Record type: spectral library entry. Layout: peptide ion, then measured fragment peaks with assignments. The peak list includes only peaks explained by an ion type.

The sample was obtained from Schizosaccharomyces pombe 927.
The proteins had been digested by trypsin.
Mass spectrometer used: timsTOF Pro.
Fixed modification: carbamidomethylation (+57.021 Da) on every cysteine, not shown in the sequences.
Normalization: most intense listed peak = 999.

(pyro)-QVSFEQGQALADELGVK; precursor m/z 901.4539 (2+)
313.188 = 100 QAL internal
364.148 = 300 SFE internal
399.225 = 109 ELGV internal
414.221 = 106 y8-NH3^2+
427.199 = 328 b4-H2O
443.186 = 125 EQGQ internal
445.207 = 459 b4
545.327 = 273 y5
574.254 = 934 b5
606.318 = 146 y12-NH3^2+
614.824 = 128 y12^2+
660.362 = 557 y6
702.305 = 328 b6
731.391 = 999 y7
759.328 = 253 b7
787.385 = 209 y15-H2O^2+
844.481 = 706 y8
915.517 = 873 y9
958.431 = 735 b9
1043.565 = 353 y10
1100.597 = 363 y11
1228.662 = 101 y12
Match confidence: 99%

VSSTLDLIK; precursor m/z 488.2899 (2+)
260.199 = 92 y2
330.165 = 175 TLD internal
373.285 = 176 y3
417.197 = 353 STLD internal
601.384 = 209 y5
702.440 = 423 y6
789.474 = 693 y7
876.507 = 999 y8
Match confidence: 99%

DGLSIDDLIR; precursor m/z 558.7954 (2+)
231.059 = 21 DD internal
258.145 = 51 a3
268.126 = 23 b3-H2O
271.173 = 48 y2-NH3
316.147 = 20 SID internal
344.147 = 57 IDD internal
345.178 = 22 a4
355.161 = 52 b4-H2O
373.171 = 28 b4
401.285 = 87 y3
499.288 = 57 y4-NH3
516.312 = 186 y4
613.334 = 25 y5-H2O
631.341 = 471 y5
744.427 = 330 y6
813.452 = 22 y7-H2O
814.425 = 35 y7-NH3
831.458 = 999 y7
944.531 = 20 y8
Match confidence: 99%

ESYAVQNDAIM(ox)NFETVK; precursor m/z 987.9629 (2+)
362.135 = 445 b3-H2O
380.145 = 285 b3
433.173 = 295 b4-H2O
451.182 = 488 b4
476.267 = 194 y4
550.247 = 202 b5
678.310 = 269 b6
737.384 = 232 y6
762.876 = 122 y13^2+
775.330 = 160 b7-NH3
884.421 = 259 y7
997.501 = 128 y8
1183.568 = 243 y10
1238.522 = 114 b11
1280.606 = 115 y11-NH3
1297.615 = 615 y11
1425.679 = 999 y12
1595.791 = 318 y14
Match confidence: 99%